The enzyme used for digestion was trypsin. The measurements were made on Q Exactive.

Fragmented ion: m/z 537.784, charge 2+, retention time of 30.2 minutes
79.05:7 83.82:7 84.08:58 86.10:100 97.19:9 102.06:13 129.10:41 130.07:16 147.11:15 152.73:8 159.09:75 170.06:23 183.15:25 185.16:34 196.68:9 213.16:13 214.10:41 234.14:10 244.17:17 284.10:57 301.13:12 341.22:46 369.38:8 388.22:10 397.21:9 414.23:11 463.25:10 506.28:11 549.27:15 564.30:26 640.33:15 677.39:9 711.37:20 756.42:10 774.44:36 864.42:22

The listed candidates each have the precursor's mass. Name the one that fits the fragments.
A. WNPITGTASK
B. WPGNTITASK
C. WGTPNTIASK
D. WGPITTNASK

(A)

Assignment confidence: 99%
Labelled peaks:
m/z 147.11: y1
m/z 234.14: y2
m/z 463.25: y5
m/z 564.30: y6
m/z 677.39: y7
m/z 774.44: y8
m/z 301.13: b2
m/z 129.10: y1-H2O
m/z 388.22: y4-H2O
m/z 756.42: y8-H2O
m/z 284.10: b2-NH3
m/z 84.08: immonium K-NH3
m/z 86.10: immonium L/I
m/z 159.09: immonium W
Looks chimeric with: KGLDPEALTGKYPPK, charge 3, m/z 538.64; its peaks: y2 244.17, y3 341.22, b4 414.23, b6 640.33, b7 711.37